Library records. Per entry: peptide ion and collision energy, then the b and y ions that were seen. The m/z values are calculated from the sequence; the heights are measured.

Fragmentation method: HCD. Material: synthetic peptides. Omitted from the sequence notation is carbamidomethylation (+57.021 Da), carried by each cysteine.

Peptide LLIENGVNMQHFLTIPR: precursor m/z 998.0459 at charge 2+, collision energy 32
175.12 165 y1
227.18 940 b2
272.17 999 y2
340.26 142 b3
385.26 331 y3
469.30 95 b4
486.30 421 y4
599.39 414 y5
628.83 123 y10²⁺
640.37 62 b6
678.37 59 y11²⁺
706.88 120 y12²⁺
739.43 27 b7
746.46 436 y6
755.40 70 b13²⁺
763.90 219 y13²⁺
828.42 207 y14²⁺
853.48 34 b8
883.51 569 y7
884.96 245 y15²⁺
941.50 83 y16²⁺
984.52 55 b9
1011.57 429 y8
1112.58 30 b10
1142.61 346 y9
1249.64 81 b11
1256.66 914 y10
1355.73 181 y11
1396.70 100 b12
1412.75 453 y12
1509.79 132 b13
1526.79 384 y13
1610.84 41 b14
1655.83 334 y14
1723.92 35 b15
1768.92 100 y15

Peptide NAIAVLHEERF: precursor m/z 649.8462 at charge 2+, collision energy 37
166.09 999 y1
186.09 490 b2
299.17 249 b3
322.19 78 y2
359.17 56 y5²⁺
370.21 104 b4
451.23 126 y3
580.27 109 y4
717.33 280 y5
830.42 271 y6
929.48 183 y7
1000.52 415 y8
1113.61 104 y9

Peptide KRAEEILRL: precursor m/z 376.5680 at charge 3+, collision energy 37
132.10 27 y1
143.11 2 b2²⁺
178.62 5 b3²⁺
201.15 4 y3²⁺
285.20 28 b2
288.20 844 y2
307.67 7 b5²⁺
356.24 15 b3
401.29 999 y3
420.75 3 b7²⁺
422.25 19 y7²⁺
485.28 81 b4
500.30 50 y8²⁺
514.37 250 y4
614.33 97 b5
643.41 76 y5
727.41 10 b6
772.46 11 y6
843.49 11 y7

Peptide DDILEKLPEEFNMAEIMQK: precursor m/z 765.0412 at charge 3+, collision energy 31
147.11 637 y1
275.17 269 y2
344.15 869 b3
406.21 440 y3
457.23 185 b4
519.30 481 y4
586.27 192 b5
591.80 138 b10²⁺
648.34 409 y5
714.37 309 b6
719.38 999 y6
827.45 535 b7
850.42 552 y7
854.43 193 y14²⁺
918.95 148 y15²⁺
964.46 583 y8
1111.53 263 y9
1182.59 367 b10
1466.67 372 y12

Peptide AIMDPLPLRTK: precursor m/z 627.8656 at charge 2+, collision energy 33
147.11 143 y1
185.13 244 b2
248.16 17 y2
307.70 43 y5²⁺
316.17 23 b3
412.77 129 y7²⁺
431.20 36 b4
470.28 26 y8²⁺
614.40 436 y5
727.48 52 y6
824.54 999 y7
939.56 147 y8
1070.60 141 y9